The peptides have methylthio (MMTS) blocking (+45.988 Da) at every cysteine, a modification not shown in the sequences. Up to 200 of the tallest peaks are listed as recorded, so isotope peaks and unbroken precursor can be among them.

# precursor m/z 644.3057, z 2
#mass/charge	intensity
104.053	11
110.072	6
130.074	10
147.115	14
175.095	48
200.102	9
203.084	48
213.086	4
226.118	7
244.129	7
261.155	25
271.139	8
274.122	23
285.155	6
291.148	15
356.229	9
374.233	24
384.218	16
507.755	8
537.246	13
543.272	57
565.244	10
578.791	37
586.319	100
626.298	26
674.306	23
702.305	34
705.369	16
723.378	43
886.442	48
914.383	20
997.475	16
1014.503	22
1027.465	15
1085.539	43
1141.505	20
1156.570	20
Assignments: 147.12 is y1 | 261.16 is y2 | 586.32 is y5 | 723.38 is y6 | 886.44 is y7 | 1014.50 is y8 | 507.76 is y8^2 | 1085.54 is y9 | 543.27 is y9^2 | 1156.57 is y10 | 578.79 is y10^2 | 203.08 is b2 | 274.12 is b3 | 565.24 is b5 | 702.31 is b6 | 914.38 is b8 | 1027.47 is b9 | 1141.51 is b10 | 244.13 is y2-NH3 | 356.23 is y3-H2O | 705.37 is y6-H2O | 997.48 is y8-NH3 | 537.25 is a5 | 674.31 is a6 | 200.10 is internal-AQ | 213.09 is internal-PD | 271.14 is internal-AAQ | 104.05 is imm M | 110.07 is imm H
Suggested sequence: MAAQYHPDINK
P(correct): 90%
PTMs: none | Molecular formula: C56H86N16O17S | Monoisotopic mass: 1286.6078 Da | Precursor error: -8.5 ppm | Intensity explained: 82% | Residues whose order the peaks leave open: P7-D8

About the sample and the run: Protein cleavage by trypsin. MS used: LTQ Orbitrap Elite.